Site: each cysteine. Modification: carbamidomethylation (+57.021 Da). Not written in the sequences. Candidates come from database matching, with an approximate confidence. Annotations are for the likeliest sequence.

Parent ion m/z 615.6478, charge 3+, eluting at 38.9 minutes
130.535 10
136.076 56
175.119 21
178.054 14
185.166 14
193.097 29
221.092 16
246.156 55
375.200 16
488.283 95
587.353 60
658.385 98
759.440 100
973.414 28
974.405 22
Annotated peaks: 175.119 = y1+; 246.156 = y2+; 375.200 = y3+; 488.283 = y4+; 587.353 = y5+; 658.385 = y6+; 759.440 = y7+; 221.092 = b2+; 193.097 = a2+; 136.076 = Imm-Y
Candidates:
1. GYAAHEQDTLTAVIEAR (prob. 0.99)
Mods: none
Chemical formula: C79H125N23O28
Theoretical neutral mass: 1843.9064 Da
Intensity explained: 86%
Bonds covered: 8 of 16
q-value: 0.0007

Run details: Digestion of the proteins employed trypsin. Source instrument: Q Exactive.